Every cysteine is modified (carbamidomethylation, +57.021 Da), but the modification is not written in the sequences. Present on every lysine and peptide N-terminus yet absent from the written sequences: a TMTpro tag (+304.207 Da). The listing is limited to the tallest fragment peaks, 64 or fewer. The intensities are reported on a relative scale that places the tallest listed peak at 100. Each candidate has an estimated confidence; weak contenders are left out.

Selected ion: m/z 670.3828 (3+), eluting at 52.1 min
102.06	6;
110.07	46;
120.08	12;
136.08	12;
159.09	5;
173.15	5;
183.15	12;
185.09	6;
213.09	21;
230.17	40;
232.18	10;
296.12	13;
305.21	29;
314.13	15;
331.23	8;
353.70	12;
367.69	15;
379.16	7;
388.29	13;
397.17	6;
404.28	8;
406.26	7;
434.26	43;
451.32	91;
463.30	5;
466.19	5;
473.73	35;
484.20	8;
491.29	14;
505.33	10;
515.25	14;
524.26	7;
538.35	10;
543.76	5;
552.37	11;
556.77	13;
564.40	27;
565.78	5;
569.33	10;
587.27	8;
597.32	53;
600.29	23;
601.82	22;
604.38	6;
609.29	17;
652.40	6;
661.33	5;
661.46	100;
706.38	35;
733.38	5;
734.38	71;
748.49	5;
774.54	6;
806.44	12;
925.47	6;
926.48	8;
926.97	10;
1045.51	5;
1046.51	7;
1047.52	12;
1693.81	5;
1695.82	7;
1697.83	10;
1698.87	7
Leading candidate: EYHPDTTSLPLK
Confidence: 0.90
Other contenders: none
PTMs: only the fixed ones | Molecular formula: C79[13C]14H147N17[15N]4O27 | Monoisotopic mass: 2008.1126 Da | Mass error: +6.9 ppm | Bonds covered: 9 of 11 | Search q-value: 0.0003 | Stretches of unproven order: P4-D5, T7-S8
Ion assignments:
| m/z | ion |
|---|---|
| 102.06 | immonium E |
| 110.07 | immonium H |
| 136.08 | immonium Y |
| 185.09 | internal PD-CO |
| 213.09 | internal PD |
| 296.12 | internal PDT-H2O |
| 305.21 | cleaved tag |
| 314.13 | internal PDT |
| 331.23 | y(3)^2 |
| 367.69 | b(3)^2 |
| 406.26 | a(1) |
| 434.26 | b(1) |
| 451.32 | y(1) |
| 473.73 | b(5)^2 |
| 515.25 | b(6)-H2O^2 |
| 524.26 | b(6)^2 |
| 564.40 | y(2) |
| 565.78 | b(7)-H2O^2 |
| 569.33 | a(2) |
| 597.32 | b(2) |
| 609.29 | b(8)-H2O^2 |
| 661.46 | y(3) |
| 706.38 | a(3) |
| 734.38 | b(3) |
| 774.54 | y(4) |
| 1047.52 | b(6) |

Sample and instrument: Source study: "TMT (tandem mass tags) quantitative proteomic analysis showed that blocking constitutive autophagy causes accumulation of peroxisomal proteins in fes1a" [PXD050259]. The sample was obtained from Arabidopsis thaliana. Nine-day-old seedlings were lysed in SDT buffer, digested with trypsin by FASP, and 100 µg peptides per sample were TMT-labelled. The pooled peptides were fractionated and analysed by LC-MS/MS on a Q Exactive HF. Enzyme: trypsin. Instrument and fragmentation method: Q Exactive HF, HCD.